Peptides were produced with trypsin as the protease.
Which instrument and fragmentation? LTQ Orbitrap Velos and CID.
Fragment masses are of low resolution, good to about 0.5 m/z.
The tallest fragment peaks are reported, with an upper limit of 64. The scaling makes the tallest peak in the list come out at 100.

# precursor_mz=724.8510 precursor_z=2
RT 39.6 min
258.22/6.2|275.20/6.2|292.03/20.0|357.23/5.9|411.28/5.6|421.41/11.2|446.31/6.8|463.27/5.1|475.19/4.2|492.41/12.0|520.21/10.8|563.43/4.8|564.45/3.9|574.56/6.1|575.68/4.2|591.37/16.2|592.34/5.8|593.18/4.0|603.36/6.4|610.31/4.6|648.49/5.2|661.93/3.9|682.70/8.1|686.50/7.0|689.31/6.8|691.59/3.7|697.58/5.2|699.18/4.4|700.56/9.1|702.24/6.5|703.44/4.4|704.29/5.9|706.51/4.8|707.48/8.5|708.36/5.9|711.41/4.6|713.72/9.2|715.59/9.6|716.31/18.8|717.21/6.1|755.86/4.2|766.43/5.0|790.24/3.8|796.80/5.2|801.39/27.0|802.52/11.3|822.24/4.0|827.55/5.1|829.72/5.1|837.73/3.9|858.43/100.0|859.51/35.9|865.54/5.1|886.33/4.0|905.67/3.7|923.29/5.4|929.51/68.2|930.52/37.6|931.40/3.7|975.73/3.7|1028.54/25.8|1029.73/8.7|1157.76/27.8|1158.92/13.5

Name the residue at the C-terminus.
Arginine, symbol R.

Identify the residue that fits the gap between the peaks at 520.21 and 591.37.
The step is 71.16; alanine (A) has residue mass 71.04 and matches it.

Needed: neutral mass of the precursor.
It comes to 1447.687 Da, via (m/z − 1.00728) × 2.

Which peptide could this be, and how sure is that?
YQEVAGPEEALSR
ID confidence: 0.99

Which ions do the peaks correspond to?
* 275.20 = b2-NH3
* 292.03 = b2
* 357.23 = y3-H2O
* 446.31 = y4
* 492.41 = a4
* 520.21 = b4
* 591.37 = b5
* 592.34 = b5+i
* 704.29 = y6
* 801.39 = y7
* 802.52 = y7+i
* 858.43 = y8
* 859.51 = y8+i
* 929.51 = y9
* 930.52 = y9+i
* 1028.54 = y10
* 1029.73 = y10+i
* 1157.76 = y11
* 1158.92 = y11+i